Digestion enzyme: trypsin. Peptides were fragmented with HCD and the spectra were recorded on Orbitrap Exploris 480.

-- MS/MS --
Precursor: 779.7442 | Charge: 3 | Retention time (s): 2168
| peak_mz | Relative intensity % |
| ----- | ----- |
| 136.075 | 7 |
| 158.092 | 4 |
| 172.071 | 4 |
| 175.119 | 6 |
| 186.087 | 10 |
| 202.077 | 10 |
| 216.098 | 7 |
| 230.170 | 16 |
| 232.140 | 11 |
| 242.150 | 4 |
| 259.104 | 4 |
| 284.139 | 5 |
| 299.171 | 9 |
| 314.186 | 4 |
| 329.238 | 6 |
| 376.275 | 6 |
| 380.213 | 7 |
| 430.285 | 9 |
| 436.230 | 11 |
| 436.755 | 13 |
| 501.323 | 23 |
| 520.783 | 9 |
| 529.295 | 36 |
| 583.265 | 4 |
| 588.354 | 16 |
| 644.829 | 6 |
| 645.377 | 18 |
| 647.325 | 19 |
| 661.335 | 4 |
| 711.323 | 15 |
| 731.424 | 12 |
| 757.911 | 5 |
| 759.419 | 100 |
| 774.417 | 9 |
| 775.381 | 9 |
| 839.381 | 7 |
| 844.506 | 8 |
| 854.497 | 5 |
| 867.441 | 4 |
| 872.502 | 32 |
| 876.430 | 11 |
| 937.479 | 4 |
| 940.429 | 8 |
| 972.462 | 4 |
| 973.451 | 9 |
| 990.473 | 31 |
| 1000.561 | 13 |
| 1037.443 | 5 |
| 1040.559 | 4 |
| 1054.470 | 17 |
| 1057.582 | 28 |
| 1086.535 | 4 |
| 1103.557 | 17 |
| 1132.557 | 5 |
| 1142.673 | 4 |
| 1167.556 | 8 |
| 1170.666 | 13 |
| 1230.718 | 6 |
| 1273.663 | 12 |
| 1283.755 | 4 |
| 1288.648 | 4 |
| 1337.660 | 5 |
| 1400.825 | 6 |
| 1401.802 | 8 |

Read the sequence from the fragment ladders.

With a charge of 3+, the precursor at m/z 779.7442 amounts to 2336.211 Da as a neutral molecule.

y-ion series, C-terminus onward, starting at 19.018 (water plus a proton):
y1 175.119: +156.101 = R
y2 232.140: +57.021 = G
y4 436.230: +204.090 = a gap that may be F + G (this step gives no order)
y5 583.265: +147.035 = M(+15.99)
y? 711.323: +128.058 = a gap that may be Q, or A + G (this step gives no order)
y? 839.381: +128.058 = Q
y? 940.429: +101.048 = T
y? 1054.470: +114.041 = N
y? 1167.556: +113.086 = L/I
y? 1337.660: +170.104 = a gap that may be A + V, or G + L/I (this step gives no order)
Going from the last y ion to the whole peptide (MH+): 999.56 = a gap of unknown composition

b ladder as read from the N-terminus, with a proton (1.007) as the base:
b2 430.285: +429.278 = a gap that may be L/I + S, or T + V, after taking off the terminal +229.16 (this step gives no order)
b3 501.323: +71.038 = A
b4 588.354: +87.031 = S
b5 645.377: +57.023 = G
b6 759.419: +114.042 = N
b7 872.502: +113.083 = L/I
b8 1000.561: +128.059 = Q
b9 1057.582: +57.021 = G
b10 1170.666: +113.084 = L/I
b11 1283.755: +113.089 = L/I

Combined: <gap 429.278>ASGNLQGLLNTQ<gap 128.058>M(+15.99)<gap 204.090>GR. These steps give only the mass of each gap. L stands for leucine or isoleucine, which have the same mass.

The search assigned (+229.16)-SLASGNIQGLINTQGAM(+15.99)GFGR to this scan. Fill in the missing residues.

(+229.16)-SL weighs 429.279, for the gap of 429.278.
GA weighs 128.059, for the gap of 128.058.
GF weighs 204.090, for the gap of 204.090.
Peptide mass: 2336.211 Da (calculated).

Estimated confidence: very high
Fragment matches: {"175.119": "y1", "232.140": "y2", "436.230": "y4", "583.265": "y5", "711.323": "y7", "839.381": "y8", "940.429": "y9", "1054.470": "y10", "1167.556": "y11", "1337.660": "y13", "430.285": "b2", "501.323": "b3", "588.354": "b4", "645.377": "b5", "759.419": "b6", "872.502": "b7", "1000.561": "b8", "1057.582": "b9", "1170.666": "b10", "1283.755": "b11", "158.092": "y1-17", "647.325": "y7-64", "775.381": "y8-64", "876.430": "y9-64", "990.473": "y10-64", "1037.443": "y10-17", "1103.557": "y11-64", "1273.663": "y13-64", "854.497": "b7-18", "1040.559": "b9-17", "731.424": "a6", "844.506": "a7", "1142.673": "a10", "172.071": "int. GN", "186.087": "int. QG", "216.098": "int. NT", "242.150": "int. IQ", "259.104": "int. SGN", "299.171": "int. IQG", "230.170": "tag ion"}